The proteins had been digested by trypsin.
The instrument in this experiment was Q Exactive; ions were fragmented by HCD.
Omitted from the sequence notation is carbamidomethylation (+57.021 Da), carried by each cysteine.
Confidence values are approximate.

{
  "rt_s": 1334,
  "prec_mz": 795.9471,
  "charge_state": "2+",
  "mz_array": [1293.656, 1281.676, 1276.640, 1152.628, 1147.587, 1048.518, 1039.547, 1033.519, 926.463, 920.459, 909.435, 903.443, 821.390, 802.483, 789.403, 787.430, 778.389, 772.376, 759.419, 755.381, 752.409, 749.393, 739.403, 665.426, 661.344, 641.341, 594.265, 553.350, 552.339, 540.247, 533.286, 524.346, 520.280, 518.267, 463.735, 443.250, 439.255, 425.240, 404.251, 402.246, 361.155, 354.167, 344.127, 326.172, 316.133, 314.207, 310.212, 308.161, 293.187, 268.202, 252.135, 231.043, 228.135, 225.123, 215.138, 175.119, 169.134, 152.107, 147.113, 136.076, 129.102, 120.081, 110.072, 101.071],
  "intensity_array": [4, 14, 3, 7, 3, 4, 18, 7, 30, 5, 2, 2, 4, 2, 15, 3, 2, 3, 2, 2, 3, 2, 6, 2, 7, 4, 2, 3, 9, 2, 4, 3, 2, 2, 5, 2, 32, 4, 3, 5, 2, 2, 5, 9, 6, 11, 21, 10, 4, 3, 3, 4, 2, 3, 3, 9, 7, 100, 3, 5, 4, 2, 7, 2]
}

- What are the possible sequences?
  {"LK[+68.0262]EIIHQQMGGLR": "confident"}

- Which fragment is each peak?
    439.26 b3
  926.46 y8
  310.21 b2
  1039.55 y9
  789.40 y7
  1281.68 y11
  308.16 int K[+68.0262]E-H2O
  552.34 b4
  175.12 y1
  326.17 int K[+68.0262]E
  661.34 y6
  110.07 immonium H
  1152.63 y10
  739.40 y12²⁺
  463.74 y8²⁺
  402.25 y4
  641.34 y11²⁺
  293.19 b2-NH3
  533.29 y5
  524.35 a4
  787.43 precursor-NH3²⁺
  772.38 y7-NH3
  228.14 int GGL
  520.28 y9²⁺
  101.07 immonium Q
  802.48 b6
  909.44 y8-NH3
  665.43 b5